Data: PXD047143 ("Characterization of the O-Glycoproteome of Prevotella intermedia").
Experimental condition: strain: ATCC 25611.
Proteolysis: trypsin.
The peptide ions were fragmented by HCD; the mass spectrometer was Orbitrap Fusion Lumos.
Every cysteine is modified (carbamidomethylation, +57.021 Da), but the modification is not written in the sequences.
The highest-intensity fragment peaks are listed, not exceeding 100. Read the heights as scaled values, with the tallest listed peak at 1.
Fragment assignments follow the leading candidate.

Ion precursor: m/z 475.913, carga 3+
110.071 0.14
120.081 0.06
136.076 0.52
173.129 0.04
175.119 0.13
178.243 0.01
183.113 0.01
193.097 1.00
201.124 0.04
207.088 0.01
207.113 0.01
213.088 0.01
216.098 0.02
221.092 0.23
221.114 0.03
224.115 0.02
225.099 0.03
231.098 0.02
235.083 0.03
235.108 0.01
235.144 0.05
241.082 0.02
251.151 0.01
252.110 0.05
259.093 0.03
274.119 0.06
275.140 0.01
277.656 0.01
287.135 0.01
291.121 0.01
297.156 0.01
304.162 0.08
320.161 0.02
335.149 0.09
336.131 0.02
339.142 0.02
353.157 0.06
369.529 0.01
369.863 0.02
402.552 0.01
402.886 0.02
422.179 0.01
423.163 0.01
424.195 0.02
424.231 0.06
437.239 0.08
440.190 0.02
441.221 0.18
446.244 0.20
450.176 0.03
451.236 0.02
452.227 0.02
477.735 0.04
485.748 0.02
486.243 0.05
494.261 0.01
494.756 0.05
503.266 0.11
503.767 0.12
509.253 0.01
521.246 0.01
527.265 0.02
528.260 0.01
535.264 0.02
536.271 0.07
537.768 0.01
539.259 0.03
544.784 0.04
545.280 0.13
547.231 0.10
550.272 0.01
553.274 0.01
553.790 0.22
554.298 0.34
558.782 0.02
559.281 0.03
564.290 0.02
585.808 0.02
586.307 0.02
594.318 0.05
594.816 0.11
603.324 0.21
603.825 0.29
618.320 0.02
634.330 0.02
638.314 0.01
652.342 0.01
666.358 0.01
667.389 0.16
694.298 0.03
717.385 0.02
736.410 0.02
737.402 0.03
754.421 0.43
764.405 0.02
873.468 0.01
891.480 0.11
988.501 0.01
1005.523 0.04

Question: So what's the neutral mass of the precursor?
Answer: Multiplying (m/z − 1.00728) by 3 gives a neutral mass of 1424.717 Da.

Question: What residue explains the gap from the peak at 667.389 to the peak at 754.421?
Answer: The difference is 87.032, which corresponds to serine (S), residue mass 87.032.

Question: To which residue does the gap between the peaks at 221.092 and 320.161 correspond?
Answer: It works out to 99.069, which fits valine (V) (residue mass 99.068).

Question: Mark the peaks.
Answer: 175.119 [y1] | 304.162 [y2] | 441.221 [y3] | 221.114 [y3^2] | 277.656 [y4^2] | 667.389 [y5] | 754.421 [y6] | 891.480 [y7] | 446.244 [y7^2] | 1005.523 [y8] | 503.266 [y8^2] | 553.790 [y9^2] | 369.529 [y9^3] | 603.324 [y10^2] | 402.552 [y10^3] | 221.092 [b2] | 320.161 [b3] | 287.135 [y2-NH3] | 424.195 [y3-NH3] | 736.410 [y6-H2O] | 873.468 [y7-H2O] | 437.239 [y7-H2O^2] | 988.501 [y8-NH3] | 494.261 [y8-H2O^2] | 494.756 [y8-NH3^2] | 544.784 [y9-H2O^2] | 545.280 [y9-NH3^2] | 594.318 [y10-H2O^2] | 594.816 [y10-NH3^2] | 553.274 [b10-NH3^2] | 193.097 [a2] | 173.129 [VT-CO internal] | 183.113 [VT-H2O internal] | 201.124 [VT internal] | 207.088 [HS-H2O internal] | 216.098 [TN internal] | 224.115 [NH-CO internal] | 225.099 [HS internal] | 251.151 [LH internal] | 252.110 [NH internal] | 335.149 [TNH-H2O internal] | 339.142 [NHS internal] | 353.157 [TNH internal] | 440.190 [TNHS internal] | 452.227 [VTNH internal] | 110.071 [immonium H] | 136.076 [immonium Y] | 503.767 [y8^2 iso1] | 603.825 [y10^2 iso1]

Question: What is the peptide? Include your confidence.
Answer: GYVTNHSILHER - very strong